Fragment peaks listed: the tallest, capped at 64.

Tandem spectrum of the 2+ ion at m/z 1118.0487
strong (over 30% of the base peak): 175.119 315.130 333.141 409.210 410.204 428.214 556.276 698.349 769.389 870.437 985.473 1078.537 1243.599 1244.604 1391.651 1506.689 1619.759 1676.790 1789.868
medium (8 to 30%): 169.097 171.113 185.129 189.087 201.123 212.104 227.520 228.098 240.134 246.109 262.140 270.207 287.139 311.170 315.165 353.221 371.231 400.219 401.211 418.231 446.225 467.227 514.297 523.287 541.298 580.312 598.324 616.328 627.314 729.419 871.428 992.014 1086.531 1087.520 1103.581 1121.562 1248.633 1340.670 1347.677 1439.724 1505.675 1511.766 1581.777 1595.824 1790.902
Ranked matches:
1) STGSILGIDFGTTN(deam)TAAAFFDK (0.80)
Measured neutral mass: 2234.083 Da
Peak annotations:
1506.689  y14
1676.790  y16
315.130  b4-H2O
428.214  b5-H2O
769.389  y7
556.276  y4
870.437  y8
1391.651  y13
985.473  y9
698.349  y6
1619.759  y15
333.141  b4
1789.868  y17
409.210  y3
627.314  y5
446.225  b5
598.324  b7-H2O
262.140  y2
189.087  b2
616.328  b7
201.123  int SI
418.231  a5
315.165  int TAAA
246.109  b3
541.298  b6-H2O
228.098  b3-H2O
171.113  int LG
729.419  b8
371.231  int GSIL

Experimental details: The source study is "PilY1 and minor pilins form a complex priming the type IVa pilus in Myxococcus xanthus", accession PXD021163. Taxon: Myxococcus xanthus DK 1622. The proteins had been digested by trypsin. Acquisition instrument: Q Exactive.